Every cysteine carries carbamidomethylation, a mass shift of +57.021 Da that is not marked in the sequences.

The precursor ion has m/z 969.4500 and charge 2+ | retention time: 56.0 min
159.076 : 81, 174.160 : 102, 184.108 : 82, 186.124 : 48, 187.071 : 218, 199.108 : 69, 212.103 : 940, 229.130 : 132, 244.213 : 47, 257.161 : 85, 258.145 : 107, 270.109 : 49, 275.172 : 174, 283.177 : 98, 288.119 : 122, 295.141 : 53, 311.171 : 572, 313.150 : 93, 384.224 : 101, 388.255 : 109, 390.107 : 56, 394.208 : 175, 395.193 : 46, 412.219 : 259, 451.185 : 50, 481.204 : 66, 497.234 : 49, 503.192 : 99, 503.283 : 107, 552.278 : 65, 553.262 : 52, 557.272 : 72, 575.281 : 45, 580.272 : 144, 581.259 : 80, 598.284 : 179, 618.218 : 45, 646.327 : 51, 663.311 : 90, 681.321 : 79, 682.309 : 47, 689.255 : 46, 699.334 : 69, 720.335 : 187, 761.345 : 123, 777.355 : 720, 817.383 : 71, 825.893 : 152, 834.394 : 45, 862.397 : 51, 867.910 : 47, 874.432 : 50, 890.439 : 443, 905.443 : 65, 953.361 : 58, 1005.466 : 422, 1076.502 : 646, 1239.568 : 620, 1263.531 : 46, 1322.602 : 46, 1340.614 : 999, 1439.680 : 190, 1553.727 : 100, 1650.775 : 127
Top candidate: GETPNVTYADIGGCDIQK [confident, 99%]
Precursor error: +0.9 ppm
Intensity explained: 85%
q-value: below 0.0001
Source protein: 26s proteasome subunit P45 family protein, putative (EHI_177320, C4LY36)
Precursor neutral mass: 1936.885 Da
Order not shown by the fragments: G1-E2, Q17-K18
Peak identities: 275.172 y2, 388.255 y3, 503.283 y4, 663.311 y5, 720.335 y6, 777.355 y7, 890.439 y8, 1005.466 y9, 1076.502 y10, 1239.568 y11, 1340.614 y12, 1439.680 y13, 1553.727 y14, 1650.775 y15, 825.893 y15++, 187.071 b2, 288.119 b3, 598.284 b6, 699.334 b7, 862.397 b8, 257.161 y2-H2O, 258.145 y2-NH3, 1322.602 y12-H2O, 817.383 y15-NH3++, 867.910 y16-NH3++, 270.109 b3-H2O, 481.204 b5-H2O, 580.272 b6-H2O, 581.259 b6-NH3, 681.321 b7-H2O, 682.309 b7-NH3, 159.076 a2, 834.394 a8, 184.108 PN-CO internal, 199.108 TP internal, 212.103 PN internal, 295.141 TPN-H2O internal, 311.171 PNV internal, 313.150 TPN internal, 390.107 GGCD internal, 412.219 TPNV internal, 451.185 TYAD internal, 575.281 PNVTY internal

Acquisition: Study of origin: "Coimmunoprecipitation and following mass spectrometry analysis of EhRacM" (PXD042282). Species sampled: Entamoeba histolytica HM-1:IMSS. Conditions of this sample: strain: HM-1:IMSS; material: trophozoites; genotype: HA-EhRacM overexpression; treatment: DSP crosslinking; medium: BIS medium; extract: anti-HA co-immunoprecipitation eluate. The enzyme used for digestion was trypsin. Source instrument: Orbitrap Fusion Lumos.